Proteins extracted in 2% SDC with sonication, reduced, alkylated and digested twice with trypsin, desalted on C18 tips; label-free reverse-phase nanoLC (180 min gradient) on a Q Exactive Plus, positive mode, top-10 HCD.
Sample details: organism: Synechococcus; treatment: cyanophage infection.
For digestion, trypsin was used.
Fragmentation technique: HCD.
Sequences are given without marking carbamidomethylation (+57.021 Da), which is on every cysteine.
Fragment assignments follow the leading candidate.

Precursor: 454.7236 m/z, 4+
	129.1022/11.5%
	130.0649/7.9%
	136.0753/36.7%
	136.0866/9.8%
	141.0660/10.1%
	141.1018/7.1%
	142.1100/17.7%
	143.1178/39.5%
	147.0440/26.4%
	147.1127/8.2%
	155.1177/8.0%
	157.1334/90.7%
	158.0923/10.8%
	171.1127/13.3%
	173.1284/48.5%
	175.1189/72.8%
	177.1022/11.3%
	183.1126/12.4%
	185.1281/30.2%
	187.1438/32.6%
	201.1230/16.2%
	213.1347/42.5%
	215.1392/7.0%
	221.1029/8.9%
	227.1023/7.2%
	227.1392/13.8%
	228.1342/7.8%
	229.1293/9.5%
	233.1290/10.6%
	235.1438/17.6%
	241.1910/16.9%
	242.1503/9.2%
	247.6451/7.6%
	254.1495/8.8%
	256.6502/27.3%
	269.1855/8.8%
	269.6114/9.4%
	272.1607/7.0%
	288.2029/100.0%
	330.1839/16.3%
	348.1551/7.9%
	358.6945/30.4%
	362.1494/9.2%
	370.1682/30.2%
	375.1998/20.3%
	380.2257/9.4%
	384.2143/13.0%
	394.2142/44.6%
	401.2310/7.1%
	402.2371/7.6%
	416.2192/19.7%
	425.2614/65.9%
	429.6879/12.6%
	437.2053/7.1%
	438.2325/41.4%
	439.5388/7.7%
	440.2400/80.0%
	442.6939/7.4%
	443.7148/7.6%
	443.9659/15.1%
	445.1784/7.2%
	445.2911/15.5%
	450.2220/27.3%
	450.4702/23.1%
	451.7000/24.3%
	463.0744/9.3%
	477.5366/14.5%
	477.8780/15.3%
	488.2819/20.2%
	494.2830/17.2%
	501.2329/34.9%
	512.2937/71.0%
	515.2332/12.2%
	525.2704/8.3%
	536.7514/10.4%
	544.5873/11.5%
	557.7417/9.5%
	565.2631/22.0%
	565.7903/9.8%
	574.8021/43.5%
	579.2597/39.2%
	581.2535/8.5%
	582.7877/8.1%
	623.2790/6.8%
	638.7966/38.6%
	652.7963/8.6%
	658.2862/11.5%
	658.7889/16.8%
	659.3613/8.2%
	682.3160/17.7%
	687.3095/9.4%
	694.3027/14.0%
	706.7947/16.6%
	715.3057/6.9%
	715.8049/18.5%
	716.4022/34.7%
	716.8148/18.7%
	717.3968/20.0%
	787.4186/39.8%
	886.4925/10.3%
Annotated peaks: none made
Top candidate: no confident match